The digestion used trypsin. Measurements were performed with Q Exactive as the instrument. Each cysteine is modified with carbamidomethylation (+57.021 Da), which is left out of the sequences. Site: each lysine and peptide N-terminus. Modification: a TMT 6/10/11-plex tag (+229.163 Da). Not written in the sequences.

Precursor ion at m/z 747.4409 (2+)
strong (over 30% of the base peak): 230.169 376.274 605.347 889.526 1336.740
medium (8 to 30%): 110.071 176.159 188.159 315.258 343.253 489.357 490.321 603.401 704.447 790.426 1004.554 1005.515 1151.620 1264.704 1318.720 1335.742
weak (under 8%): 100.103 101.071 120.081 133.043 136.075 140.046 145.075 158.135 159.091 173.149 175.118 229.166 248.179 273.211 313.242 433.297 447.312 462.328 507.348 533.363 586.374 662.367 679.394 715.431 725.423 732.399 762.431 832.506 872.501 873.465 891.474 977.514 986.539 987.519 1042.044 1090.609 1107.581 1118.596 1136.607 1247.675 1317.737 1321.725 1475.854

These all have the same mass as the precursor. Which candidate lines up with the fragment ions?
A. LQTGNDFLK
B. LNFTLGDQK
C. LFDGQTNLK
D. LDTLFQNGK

The answer is C. Per candidate, the matched b and y ions number 6 for A, 4 for B, 16 for C and 5 for D.

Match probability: 99%
What each peak is: y1 at 376.274, y2 at 489.357, y3 at 603.401, y4 at 704.447, y5 at 832.506, y6 at 889.526, y7 at 1004.554, y8 at 1151.620, b1 at 343.253, b2 at 490.321, b3 at 605.347, b4 at 662.367, b5 at 790.426, b6 at 891.474, b7 at 1005.515, b8 at 1118.596, y3-NH3 at 586.374, y6-NH3 at 872.501, y7-H2O at 986.539, b6-H2O at 873.465, a1 at 315.258, a2 at 462.328, a5 at 762.431, a7 at 977.514, a8 at 1090.609, Q immonium at 101.071, F immonium at 120.081, cleaved tag at 230.169